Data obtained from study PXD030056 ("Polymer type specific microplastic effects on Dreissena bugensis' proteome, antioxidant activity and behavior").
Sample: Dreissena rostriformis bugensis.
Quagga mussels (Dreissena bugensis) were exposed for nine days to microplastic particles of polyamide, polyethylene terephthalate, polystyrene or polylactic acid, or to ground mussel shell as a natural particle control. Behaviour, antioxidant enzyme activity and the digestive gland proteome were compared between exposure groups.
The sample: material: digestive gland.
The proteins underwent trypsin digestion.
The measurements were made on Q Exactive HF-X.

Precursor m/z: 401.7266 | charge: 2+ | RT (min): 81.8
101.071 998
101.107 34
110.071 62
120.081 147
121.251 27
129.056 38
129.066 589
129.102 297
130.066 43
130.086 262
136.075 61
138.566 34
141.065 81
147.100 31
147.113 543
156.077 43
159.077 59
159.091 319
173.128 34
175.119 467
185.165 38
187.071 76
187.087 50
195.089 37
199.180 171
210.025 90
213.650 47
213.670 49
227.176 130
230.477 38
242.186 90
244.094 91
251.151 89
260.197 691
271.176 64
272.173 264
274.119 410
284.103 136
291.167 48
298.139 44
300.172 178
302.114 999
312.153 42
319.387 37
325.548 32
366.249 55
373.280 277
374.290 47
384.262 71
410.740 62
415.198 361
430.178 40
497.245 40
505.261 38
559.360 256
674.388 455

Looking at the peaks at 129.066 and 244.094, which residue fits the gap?
Observed 115.028, residue mass 115.027, matched to aspartate (D).

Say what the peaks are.
147.11 y1 +K, 260.20 y2 +L, 373.28 y3 +I, 559.36 y4 +W, 674.39 y5 +D, 129.07 b2 +GA, 244.09 b3 +D, 129.10 y1-H2O, 130.09 y1-NH3, 242.19 y2-H2O, 101.07 a2, 159.08 int AD-CO, 187.07 int AD, 199.18 int IL-CO, 227.18 int IL, 272.17 int WI-CO, 274.12 int DW-CO, 300.17 int WI, 302.11 int DW, 415.20 int DWI, 101.11 immonium K, 159.09 immonium W

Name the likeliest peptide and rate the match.
GADWILK
Assignment confidence: very high, 99%

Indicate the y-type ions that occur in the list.
y1, y2, y3, y4 and y5.